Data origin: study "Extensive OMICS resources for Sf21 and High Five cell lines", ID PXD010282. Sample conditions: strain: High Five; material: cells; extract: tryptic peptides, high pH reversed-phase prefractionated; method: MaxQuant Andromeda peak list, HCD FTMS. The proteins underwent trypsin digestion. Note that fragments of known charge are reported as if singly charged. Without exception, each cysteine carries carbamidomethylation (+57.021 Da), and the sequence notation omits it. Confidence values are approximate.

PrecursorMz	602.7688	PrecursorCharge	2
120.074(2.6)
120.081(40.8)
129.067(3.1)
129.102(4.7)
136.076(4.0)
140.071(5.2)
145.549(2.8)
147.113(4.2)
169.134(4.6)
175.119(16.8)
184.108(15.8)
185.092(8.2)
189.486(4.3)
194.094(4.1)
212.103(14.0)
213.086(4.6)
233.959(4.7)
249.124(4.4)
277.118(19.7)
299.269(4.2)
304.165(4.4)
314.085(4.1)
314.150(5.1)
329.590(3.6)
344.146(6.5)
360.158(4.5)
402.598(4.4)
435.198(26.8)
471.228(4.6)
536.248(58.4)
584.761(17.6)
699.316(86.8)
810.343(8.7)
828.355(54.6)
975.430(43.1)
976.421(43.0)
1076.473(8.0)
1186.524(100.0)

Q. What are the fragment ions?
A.
  175.119 y(1)
  304.165 y(2)
  435.198 y(3)
  536.248 y(4)
  699.316 y(5)
  828.355 y(6)
  975.430 y(7)
  1076.473 y(8)
  810.343 y(6)-H2O
  212.103 b(2)-H2O
  213.086 b(2)-NH3
  360.158 b(3)-NH3
  249.124 internal-TF
  277.118 internal-FE
  120.081 immonium F
  136.076 immonium Y

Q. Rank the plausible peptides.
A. QTFEYTMER
Conf.: 99%
Other contenders: none

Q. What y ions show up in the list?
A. y1, y2, y3, y4, y5, y6, y7 and y8.

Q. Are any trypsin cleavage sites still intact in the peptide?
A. Missed sites: 0.

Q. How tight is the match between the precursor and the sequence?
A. The expected m/z is 602.7688, making the error 0.0 ppm.